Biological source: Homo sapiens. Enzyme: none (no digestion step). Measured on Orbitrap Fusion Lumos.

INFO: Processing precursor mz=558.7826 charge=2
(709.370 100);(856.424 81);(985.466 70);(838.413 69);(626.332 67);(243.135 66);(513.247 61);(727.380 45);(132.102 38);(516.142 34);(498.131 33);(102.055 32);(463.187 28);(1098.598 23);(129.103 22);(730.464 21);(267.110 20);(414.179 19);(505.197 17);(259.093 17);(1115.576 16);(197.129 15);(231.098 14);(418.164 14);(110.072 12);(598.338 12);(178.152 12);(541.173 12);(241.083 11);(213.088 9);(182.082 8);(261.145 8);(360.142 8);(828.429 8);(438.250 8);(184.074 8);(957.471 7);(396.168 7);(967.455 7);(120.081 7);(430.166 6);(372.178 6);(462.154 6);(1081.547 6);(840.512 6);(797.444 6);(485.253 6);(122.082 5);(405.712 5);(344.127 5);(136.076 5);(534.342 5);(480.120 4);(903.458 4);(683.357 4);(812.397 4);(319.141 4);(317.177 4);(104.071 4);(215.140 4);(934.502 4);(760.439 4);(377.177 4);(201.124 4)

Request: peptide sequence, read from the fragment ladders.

The precursor appears at m/z 558.7826 with charge 2+; its neutral mass is 1115.551 Da.

b ladder, read from the N-terminal end, beginning with a proton (1.007):
b2 267.110: +266.103 = a gap (could be E + H, in either order)
b3 414.179: +147.069 = F
b4 513.247: +99.068 = V
b5 626.332: +113.085 = L/I
b6 727.380: +101.048 = T
b7 856.424: +129.044 = E
b8 985.466: +129.042 = E
Gap from the last b ion to MH+ - H2O: 113.08 = L/I

Together the steps give [gap 266.103]FVLTEEL, with each open stretch written as its mass. I and L are not distinguished.

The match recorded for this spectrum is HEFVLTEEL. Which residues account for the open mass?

266.103 = HE (calculated 266.102)
Whole peptide: calculated 1115.550 Da, measured 1115.551.

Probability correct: 99%
Explained peaks:
102.06 imm. E
110.07 imm. H
120.08 imm. F
132.10 y1
197.13 internal LT-H2O
213.09 internal TE-H2O
215.14 internal LT
231.10 internal TE
241.08 internal EE-H2O
243.14 y2-H2O
259.09 internal EE
261.15 y2
267.11 b2
360.14 internal TEE
372.18 y3-H2O
396.17 b3-H2O
414.18 b3
485.25 a4
513.25 b4
598.34 a5
626.33 b5
709.37 b6-H2O
727.38 b6
828.43 a7
838.41 b7-H2O
856.42 b7
957.47 a8
967.46 b8-H2O
985.47 b8